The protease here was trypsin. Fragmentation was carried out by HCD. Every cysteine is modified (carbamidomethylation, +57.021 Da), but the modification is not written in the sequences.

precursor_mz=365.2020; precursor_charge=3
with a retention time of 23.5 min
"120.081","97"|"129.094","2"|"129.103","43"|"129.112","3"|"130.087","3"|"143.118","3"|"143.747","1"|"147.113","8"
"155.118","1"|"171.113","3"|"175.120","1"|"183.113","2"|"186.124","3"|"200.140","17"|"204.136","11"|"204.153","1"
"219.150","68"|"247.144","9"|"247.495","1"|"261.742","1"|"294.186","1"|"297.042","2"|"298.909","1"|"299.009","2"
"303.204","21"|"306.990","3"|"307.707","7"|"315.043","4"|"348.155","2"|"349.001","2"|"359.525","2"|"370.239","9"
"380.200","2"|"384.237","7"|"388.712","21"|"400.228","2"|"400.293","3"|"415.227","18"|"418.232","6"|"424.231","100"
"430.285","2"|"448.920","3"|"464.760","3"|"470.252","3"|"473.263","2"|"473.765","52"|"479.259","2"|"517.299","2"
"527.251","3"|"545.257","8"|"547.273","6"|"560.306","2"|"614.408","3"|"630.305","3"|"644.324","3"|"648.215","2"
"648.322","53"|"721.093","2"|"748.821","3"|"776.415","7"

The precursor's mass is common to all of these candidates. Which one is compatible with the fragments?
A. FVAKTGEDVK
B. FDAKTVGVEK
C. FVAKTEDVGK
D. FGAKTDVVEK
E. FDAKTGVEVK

C, namely FVAKTEDVGK.

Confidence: 0.99
Ions assigned: {"y8^2+": 424.23, "immonium F": 120.08, "a2": 219.15, "y6": 648.32, "y9^2+": 473.77, "y1-H2O": 129.10, "y7^2+": 388.71, "y3": 303.20, "y8-H2O^2+": 415.23, "int. AK": 200.14, "y2": 204.14, "b2": 247.14, "y1": 147.11, "y7": 776.42, "y4": 418.23, "y5": 547.27, "y1-NH3": 130.09, "y2-H2O": 186.12, "y9-H2O^2+": 464.76, "int. VA-CO": 143.12, "y6-H2O": 630.31, "int. VA": 171.11, "precursor-NH3^3+": 359.53, "y7-NH3^2+": 380.20}